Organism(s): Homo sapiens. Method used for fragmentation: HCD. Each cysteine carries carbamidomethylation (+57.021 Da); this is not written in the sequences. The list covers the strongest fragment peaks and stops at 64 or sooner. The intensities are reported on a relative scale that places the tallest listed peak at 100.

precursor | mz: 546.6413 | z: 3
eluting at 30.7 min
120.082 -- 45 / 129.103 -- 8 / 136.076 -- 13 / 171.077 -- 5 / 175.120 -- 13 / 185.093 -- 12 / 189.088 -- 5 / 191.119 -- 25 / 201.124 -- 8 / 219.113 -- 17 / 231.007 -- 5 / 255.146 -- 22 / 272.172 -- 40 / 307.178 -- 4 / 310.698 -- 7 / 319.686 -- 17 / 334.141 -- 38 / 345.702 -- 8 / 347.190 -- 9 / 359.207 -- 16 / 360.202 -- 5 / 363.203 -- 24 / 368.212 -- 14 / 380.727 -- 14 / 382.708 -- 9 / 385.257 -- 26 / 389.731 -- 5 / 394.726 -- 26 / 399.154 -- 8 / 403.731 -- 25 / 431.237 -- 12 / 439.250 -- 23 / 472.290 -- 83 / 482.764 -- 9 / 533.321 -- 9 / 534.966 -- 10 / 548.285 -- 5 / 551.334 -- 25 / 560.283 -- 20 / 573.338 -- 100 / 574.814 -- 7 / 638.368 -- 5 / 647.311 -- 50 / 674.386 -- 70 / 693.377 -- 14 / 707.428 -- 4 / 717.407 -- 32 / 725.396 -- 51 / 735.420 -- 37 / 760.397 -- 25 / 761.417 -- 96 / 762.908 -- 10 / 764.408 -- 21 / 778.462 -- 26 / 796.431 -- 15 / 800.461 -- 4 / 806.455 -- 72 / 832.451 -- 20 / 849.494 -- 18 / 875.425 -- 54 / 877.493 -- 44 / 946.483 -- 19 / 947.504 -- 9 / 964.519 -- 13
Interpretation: LPRPSPSAASTTSIPR (99%)
Elemental formula: C70H120N22O23 | Precursor mass error: +7.6 ppm | Explained intensity: 62% | Protein's organism: Homo sapiens | Measured neutral mass: 1636.902 Da
Fragment matches: 573.338 is y5, 761.417 is y7, 472.290 is y4, 806.455 is b8, 674.386 is y6, 877.493 is b9, 272.172 is y2, 735.420 is b7, 717.407 is b7-H2O, 778.462 is a8, 385.257 is y3, 394.726 is b8-H2O^2, 551.334 is b5, 403.731 is b8^2, 439.250 is b9^2, 255.146 is y2-NH3, 832.451 is y8, 849.494 is a9, 359.207 is b7-H2O^2, 368.212 is b7^2, 964.519 is b10, 175.120 is y1, 185.093 is internal-PS, 762.908 is y15^2, 947.504 is b10-NH3, 533.321 is b5-H2O, 482.764 is b10^2, 201.124 is internal-SI, 574.814 is b12-H2O^2, 171.077 is internal-ST-H2O, 189.088 is internal-ST